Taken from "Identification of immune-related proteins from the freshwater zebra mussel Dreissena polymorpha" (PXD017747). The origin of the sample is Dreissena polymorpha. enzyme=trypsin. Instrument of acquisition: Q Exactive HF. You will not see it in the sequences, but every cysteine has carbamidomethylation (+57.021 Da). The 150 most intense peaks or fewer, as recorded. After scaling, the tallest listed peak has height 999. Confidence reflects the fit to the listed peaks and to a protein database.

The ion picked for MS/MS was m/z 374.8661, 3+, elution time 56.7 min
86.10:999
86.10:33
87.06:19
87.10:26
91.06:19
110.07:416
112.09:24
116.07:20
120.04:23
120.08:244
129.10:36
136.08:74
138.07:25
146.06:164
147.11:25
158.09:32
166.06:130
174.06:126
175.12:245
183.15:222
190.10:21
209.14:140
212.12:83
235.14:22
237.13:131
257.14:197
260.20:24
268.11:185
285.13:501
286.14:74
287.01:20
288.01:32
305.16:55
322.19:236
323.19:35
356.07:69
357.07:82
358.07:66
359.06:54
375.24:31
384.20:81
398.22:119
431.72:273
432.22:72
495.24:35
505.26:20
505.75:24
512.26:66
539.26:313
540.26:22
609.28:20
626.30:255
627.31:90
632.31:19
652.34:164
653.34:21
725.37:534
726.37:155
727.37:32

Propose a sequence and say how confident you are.
IFHVNW[+3.9949]FR (very likely)

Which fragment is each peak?
ion	m/z
y1	175.12
y2	322.19
y3	512.26
y4	626.30
y5	725.37
y6²⁺	431.72
y7²⁺	505.26
b3	398.22
y1-NH3	158.09
y2-NH3	305.16
y3-NH3	495.24
y4-NH3	609.28
HV-CO internal	209.14
HV internal	237.13
FH-CO internal	257.14
FH internal	285.13
FHV internal	384.20
imm L/I	86.10
imm N	87.06
imm H	110.07
imm R-NH3	112.09
imm F	120.08
imm L/I iso1	87.10
FH internal iso1	286.14
y2 iso1	323.19
y6²⁺ iso1	432.22
y4 iso1	627.31
y5 iso1	726.37

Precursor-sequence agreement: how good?
That is an error of -0.5 ppm, since the calculated m/z is 374.8663.

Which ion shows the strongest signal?
m/z: 86.10 | Ion: imm L/I | Description: the immonium ion of leucine or isoleucine

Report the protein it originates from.
phosphoenolpyruvate carboxykinase (GTP) (DPMN_174514, A0A9D4E6I1), residues 531 to 538.